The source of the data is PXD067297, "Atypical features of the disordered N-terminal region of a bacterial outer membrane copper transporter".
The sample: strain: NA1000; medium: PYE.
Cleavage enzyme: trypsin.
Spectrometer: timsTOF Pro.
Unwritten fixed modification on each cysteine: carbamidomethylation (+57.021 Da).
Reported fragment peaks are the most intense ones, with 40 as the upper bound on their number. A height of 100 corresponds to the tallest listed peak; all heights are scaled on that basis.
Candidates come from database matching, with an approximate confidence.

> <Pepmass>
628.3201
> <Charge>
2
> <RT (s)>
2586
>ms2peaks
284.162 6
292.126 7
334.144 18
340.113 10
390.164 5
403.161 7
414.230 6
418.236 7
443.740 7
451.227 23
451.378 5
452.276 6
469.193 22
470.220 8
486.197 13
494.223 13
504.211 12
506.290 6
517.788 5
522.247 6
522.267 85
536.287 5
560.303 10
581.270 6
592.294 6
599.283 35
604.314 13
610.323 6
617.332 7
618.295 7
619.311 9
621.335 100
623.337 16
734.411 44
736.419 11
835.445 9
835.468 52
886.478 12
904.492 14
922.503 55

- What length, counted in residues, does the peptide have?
  Number of residues: 11.

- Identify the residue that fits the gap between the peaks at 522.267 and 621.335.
  The difference is 99.068, which corresponds to valine (V), residue mass 99.068.

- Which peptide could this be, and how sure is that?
  EGFSTLVAFER (confident)

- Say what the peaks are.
  334.144: b3
403.161: b4-H2O
418.236: y7++
451.227: y3
504.211: b5-H2O
522.267: y4
604.314: y5-NH3
619.311: precursor-H2O++
621.335: y5
734.411: y6
835.468: y7
904.492: y8-H2O
922.503: y8

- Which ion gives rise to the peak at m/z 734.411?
  For m/z 734.411, the assignment is y6: the last 6 residues (LVAFER), charge 1+.

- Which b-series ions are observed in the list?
  b3.

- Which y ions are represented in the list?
  y3, y4, y5, y6, y7 and y8.